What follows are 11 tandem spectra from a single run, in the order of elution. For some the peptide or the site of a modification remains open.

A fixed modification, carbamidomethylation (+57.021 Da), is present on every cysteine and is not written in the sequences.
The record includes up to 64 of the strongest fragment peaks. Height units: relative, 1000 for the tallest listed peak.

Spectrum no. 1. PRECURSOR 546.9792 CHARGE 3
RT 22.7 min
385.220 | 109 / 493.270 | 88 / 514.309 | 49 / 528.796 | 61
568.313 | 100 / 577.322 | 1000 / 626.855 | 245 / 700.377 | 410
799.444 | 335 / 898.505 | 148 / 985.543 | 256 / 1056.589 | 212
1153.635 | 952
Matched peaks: y11²⁺ at 577.322, y11 at 1153.635, y6 at 700.377, y7 at 799.444, y9 at 985.543, y12²⁺ at 626.855, y10 at 1056.589, y8 at 898.505, y11-H2O²⁺ at 568.313, y9²⁺ at 493.270, y10²⁺ at 528.796, y4 at 514.309
Match: LSSVVPASVVGENKPR
Certainty: almost certain, 99%
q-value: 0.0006; Measured neutral mass: 1637.916 Da; Stretches of unproven order: L1-V4, G11-E12, N13-R16

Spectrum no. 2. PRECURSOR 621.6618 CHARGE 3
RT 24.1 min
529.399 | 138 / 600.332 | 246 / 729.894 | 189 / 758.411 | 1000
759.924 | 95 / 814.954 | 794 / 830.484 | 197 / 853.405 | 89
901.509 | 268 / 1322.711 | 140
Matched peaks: y15²⁺ at 758.411, y16²⁺ at 814.954, y8 at 901.509, p-CH4SO³⁺ at 600.332, y7 at 830.484, y14²⁺ at 729.894
Match: SM[+15.9949]IGGSLGDKAGEDLKLR
Certainty: highly likely, 90%
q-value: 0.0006; Measured neutral mass: 1861.964 Da; Stretches of unproven order: S1-M2, G5-K10, G12-R18

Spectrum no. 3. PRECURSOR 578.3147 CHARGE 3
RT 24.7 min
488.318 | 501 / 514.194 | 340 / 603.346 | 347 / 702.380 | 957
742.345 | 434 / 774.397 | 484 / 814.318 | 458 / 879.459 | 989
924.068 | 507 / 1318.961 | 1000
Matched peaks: y7 at 879.459, y12²⁺ at 702.380, y4 at 488.318, y5 at 603.346
Match: SNKPAEVKEFDISLR
Certainty: highly likely, 90%
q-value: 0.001; Measured neutral mass: 1731.922 Da; Stretches of unproven order: S1-K3, P4-K8, E9-F10, I12-R15

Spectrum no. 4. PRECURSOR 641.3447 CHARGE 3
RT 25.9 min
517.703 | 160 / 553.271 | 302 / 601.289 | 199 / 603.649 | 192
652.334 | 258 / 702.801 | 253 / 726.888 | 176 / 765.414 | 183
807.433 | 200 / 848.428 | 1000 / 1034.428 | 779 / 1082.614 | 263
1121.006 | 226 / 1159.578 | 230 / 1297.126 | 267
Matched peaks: y15²⁺ at 848.428, y5 at 553.271, y6 at 652.334, y16³⁺ at 603.649, y7 at 765.414
Match: LLDEKEVSDKIVYGGEK
Certainty: highly likely, 90%
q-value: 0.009; Measured neutral mass: 1921.012 Da; Stretches of unproven order: D3-K10, Y13-K17

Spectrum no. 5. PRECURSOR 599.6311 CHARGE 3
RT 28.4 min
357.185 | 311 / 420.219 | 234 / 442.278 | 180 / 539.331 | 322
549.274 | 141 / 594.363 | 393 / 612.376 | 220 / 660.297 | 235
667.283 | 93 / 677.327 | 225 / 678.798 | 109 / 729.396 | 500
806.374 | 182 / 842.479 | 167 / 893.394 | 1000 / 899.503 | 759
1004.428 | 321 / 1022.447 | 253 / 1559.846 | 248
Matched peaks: y7 at 893.394, b6-H2O at 594.363, y8-H2O at 1004.428, y8 at 1022.447, y5-NH3 at 660.297, y3 at 420.219, y5 at 677.327, b6 at 612.376, y6 at 806.374, y4 at 549.274
Match: EKLAGLYESEQEWSK
Certainty: almost certain, 99%
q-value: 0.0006; Measured neutral mass: 1795.871 Da; Stretches of unproven order: E1-L6, W13-K15

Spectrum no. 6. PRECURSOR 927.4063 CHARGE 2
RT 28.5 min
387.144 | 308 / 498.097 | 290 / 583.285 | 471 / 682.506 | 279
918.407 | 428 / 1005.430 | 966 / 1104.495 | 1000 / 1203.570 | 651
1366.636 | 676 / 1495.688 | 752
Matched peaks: y10 at 1104.495, y9 at 1005.430, y13 at 1495.688, y12 at 1366.636, y11 at 1203.570, y5 at 583.285, y8 at 918.407
Match: TPCEYVVSYGDGSYTR
Certainty: highly likely, 90%
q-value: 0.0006; Measured neutral mass: 1852.798 Da; Stretches of unproven order: T1-C3, Y9-D11, G12-R16

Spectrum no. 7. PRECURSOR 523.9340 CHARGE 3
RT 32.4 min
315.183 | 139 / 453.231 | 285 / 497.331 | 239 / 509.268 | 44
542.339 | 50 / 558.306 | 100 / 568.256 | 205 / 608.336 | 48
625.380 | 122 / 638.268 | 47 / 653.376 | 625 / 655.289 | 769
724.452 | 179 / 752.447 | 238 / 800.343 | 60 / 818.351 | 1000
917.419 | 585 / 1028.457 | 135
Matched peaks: y6 at 818.351, y5 at 655.289, b6 at 653.376, y7 at 917.419, y3 at 453.231, b7 at 752.447, y4 at 568.256, a7 at 724.452, b3 at 315.183, y8-NH3 at 1028.457, a6 at 625.380, y6-H2O at 800.343, y5-NH3 at 638.268
Match: GRTPIQVYSDFMR
Certainty: almost certain, 99%
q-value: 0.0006; Measured neutral mass: 1568.780 Da; Stretches of unproven order: G1-T3, P4-Q6, F11-R13

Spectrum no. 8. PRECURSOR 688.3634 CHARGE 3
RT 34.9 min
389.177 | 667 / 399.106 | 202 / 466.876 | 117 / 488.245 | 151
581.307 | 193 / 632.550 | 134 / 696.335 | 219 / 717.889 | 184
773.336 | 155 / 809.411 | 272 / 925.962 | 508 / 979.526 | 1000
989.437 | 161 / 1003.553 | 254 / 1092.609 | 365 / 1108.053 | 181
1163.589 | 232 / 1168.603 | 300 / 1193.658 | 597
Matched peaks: y8 at 979.526, y10 at 1193.658, y16²⁺ at 925.962, y9 at 1092.609, y6 at 809.411, y5 at 696.335, y4 at 581.307
Match: VLEDGDLQTLGIIDYDKR
Certainty: highly likely, 90%
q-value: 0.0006; Measured neutral mass: 2062.068 Da; Stretches of unproven order: V1-L2, E3-Q8, G11-I12, Y15-R18

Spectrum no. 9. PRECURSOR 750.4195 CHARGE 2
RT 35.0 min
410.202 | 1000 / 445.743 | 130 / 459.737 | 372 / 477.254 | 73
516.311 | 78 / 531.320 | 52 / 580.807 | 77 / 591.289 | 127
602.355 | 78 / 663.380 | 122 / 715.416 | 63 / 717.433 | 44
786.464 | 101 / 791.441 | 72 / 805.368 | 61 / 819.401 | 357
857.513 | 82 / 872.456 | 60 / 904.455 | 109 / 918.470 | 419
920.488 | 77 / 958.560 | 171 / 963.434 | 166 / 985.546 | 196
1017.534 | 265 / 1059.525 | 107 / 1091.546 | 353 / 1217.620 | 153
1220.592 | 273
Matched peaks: none made
Match: no reliable match
Measured neutral mass: 1498.824 Da

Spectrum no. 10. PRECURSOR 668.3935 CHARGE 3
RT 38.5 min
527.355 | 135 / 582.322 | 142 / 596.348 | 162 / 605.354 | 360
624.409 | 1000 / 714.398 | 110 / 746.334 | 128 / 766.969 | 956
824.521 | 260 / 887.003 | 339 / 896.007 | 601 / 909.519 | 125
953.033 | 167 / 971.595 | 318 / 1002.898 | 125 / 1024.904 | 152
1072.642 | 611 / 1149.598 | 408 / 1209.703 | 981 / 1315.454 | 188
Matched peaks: y6 at 624.409, y11 at 1209.703, y14²⁺ at 766.969, y10 at 1072.642, y16²⁺ at 896.007, y11²⁺ at 605.354, y16-H2O²⁺ at 887.003, y9 at 971.595, y8 at 824.521, y11-H2O²⁺ at 596.348, y5 at 527.355
Match: VIEEPLIHTFSLPPALVK
Certainty: highly likely, 90%
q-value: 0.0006; Measured neutral mass: 2002.159 Da; Stretches of unproven order: V1-I2, P5-I7, S11-L12, P14-K18

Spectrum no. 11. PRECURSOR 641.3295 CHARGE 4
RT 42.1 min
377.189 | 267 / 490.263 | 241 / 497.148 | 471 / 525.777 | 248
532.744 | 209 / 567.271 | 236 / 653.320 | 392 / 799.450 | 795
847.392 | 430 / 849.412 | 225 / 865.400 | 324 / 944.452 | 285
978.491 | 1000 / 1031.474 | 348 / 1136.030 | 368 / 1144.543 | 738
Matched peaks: b8 at 978.491, y9 at 1144.543, b7-H2O at 847.392, y5 at 653.320, y8 at 1031.474, b7 at 865.400, y7 at 944.452, y4 at 490.263
Match: LRYTDESLVAAAQLSYQYISDR
Certainty: highly likely, 90%
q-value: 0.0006; Measured neutral mass: 2561.289 Da; Stretches of unproven order: L1-S7, V9-Q13, Y16-Q17, I19-R22

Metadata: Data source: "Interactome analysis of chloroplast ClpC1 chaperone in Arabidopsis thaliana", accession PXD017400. Sampled organism(s): Arabidopsis thaliana. Recorded for this sample: material: rosette leaf, StrepTactin affinity eluate. Proteins were digested with trypsin. Spectrometer: Q Exactive.